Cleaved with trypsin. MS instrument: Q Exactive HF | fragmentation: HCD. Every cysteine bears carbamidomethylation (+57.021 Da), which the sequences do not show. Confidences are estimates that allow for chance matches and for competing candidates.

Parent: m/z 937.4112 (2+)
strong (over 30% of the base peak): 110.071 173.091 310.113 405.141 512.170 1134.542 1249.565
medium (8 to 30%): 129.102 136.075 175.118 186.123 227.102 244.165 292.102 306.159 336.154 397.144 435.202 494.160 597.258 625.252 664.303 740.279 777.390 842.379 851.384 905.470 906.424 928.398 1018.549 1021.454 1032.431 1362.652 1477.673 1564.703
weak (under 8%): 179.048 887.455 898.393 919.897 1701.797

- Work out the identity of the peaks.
  175.118 [y1 +R]; 306.159 [y2 +M]; 435.202 [y3 +E]; 664.303 [y5 +TQ]; 777.390 [y6 +I]; 906.424 [y7 +E]; 1021.454 [y8 +D]; 1134.542 [y9 +L]; 1249.565 [y10 +D]; 1362.652 [y11 +I]; 1477.673 [y12 +D]; 1564.703 [y13 +S]; 851.384 [y14^2 +H]; 310.113 [b3 +GDH]; 397.144 [b4 +S]; 512.170 [b5 +D]; 625.252 [b6 +I]; 740.279 [b7 +D]; 842.379 [y14-H2O^2]; 292.102 [b3-H2O]; 494.160 [b5-H2O]; 597.258 [a6]; 928.398 [prec-H2O^2]; 110.071 [imm. H]

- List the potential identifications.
  GDHSDIDLDEITQEMR, probability 99%

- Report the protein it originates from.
  Actin-depolymerizing factor 3-like (LOC116290673, A0A6P8HLX2, Actinia tenebrosa), residues 125 to 140.

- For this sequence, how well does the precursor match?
  -4.3 ppm, based on a calculated m/z of 937.4153.

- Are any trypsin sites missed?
  Zero.